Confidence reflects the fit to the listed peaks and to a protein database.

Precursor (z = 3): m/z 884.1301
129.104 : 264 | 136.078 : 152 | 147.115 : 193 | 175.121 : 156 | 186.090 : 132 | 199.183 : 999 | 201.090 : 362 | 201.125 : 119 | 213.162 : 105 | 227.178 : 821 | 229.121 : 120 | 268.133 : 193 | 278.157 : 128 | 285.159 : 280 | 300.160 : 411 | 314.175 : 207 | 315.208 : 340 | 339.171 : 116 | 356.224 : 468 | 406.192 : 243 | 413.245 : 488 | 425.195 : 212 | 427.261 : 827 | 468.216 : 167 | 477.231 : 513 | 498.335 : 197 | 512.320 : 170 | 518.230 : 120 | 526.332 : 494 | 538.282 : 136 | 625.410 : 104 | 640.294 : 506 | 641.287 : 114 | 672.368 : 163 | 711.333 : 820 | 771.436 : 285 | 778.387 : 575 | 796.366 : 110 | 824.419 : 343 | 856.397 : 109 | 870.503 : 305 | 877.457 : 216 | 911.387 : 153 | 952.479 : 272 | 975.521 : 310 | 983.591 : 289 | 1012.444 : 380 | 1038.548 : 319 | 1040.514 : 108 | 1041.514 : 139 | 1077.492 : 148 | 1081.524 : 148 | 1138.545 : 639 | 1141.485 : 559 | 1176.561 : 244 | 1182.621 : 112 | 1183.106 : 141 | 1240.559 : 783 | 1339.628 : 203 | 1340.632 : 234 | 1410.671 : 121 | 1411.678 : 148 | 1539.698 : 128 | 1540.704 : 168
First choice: DLTDKVVVITGGSGGLGEQIAYAC(+57.02)AR (confidence 0.99)
Modified residues: carbamidomethylation on C24 | Elemental formula: C113H188N32O39S | Calculated monoisotopic mass: 2649.3432 Da | Bond coverage: 14 of 25 | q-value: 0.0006 | Neutral mass: 2649.368 Da | Order not shown by the fragments: D1-L2, T3-V6, T10-L16, C24-A25
Matched peaks: imm Y 136.08 | y(1) 175.12 | a(2) 201.13 | b(2) 229.12 | internal-GGLG 285.16 | internal-LGE 300.16 | y(3) 406.19 | y(4) 477.23 | y(5) 640.29 | b(6) 672.37 | y(6) 711.33 | b(7) 771.44 | y(7) 824.42 | b(8) 870.50 | y(8) 952.48 | b(9) 983.59 | y(9) 1081.52 | y(10) 1138.55
Further peaks fit a co-eluting peptide: LIEAVVETDEELM(+15.99)MK (2+), giving y(1) 147.12 | b(2) 227.18 | y(2) 278.16 | b(3) 356.22 | y(3) 425.20 | b(4) 427.26 | b(5) 526.33 | y(4) 538.28 | y(6) 796.37 | y(8) 1012.44 | y(9) 1141.49 | y(10) 1240.56 | y(11) 1339.63 | y(12) 1410.67

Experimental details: Sample conditions: material: bacterial cells; medium: meat simulation medium; time: exponential growth phase. Enzyme used for proteolysis: trypsin. Instrument = Q Exactive HF-X; fragmentation = HCD.